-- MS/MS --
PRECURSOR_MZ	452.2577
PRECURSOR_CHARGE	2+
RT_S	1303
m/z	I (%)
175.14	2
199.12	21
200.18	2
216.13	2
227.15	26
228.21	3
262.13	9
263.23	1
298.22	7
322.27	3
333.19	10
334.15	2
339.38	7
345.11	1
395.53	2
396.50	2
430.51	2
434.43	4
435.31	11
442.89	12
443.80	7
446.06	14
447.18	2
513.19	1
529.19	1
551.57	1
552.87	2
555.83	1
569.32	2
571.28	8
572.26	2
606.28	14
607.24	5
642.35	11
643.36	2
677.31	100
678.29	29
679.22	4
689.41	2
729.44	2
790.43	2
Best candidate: LLAC(+57.02)IASR
Estimated probability: 90%
Molecular formula: C38H70N12O11S | Monoisotopic mass: 902.5008 Da | Precursor error: +0.1 ppm | Intensity explained: 80% | Cleavages seen: 7 of 7 | Precursor neutral mass: 902.501 Da | Residues the ladder does not order: none
Assigned peaks: y6+ 677.31 | y6+ isotope 678.29 | b2+ 227.15 | a2+ 199.12 | y4+ 446.06 | y5+ 606.28 | b6+ 642.35 | y3+ 333.19 | y2+ 262.13 | b5+ 571.28 | y6++ 339.38 | b3+ 298.22 | y5+ isotope 607.24 | b7+ 729.44 | y4+ isotope 447.18 | y1+ 175.14 | y7+ 790.43 | b6+ isotope 643.36 | b5+ isotope 572.26

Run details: Organism(s): Xenopus laevis. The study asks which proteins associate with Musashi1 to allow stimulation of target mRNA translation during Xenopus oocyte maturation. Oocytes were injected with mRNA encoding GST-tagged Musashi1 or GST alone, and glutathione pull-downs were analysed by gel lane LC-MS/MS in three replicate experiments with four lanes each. Recorded for this sample: material: oocytes; extract: glutathione pull-down, in-gel tryptic digest. Proteolysis: trypsin. For these measurements the instrument was LTQ Orbitrap Velos. Expect fragment mass errors of up to 0.5 m/z.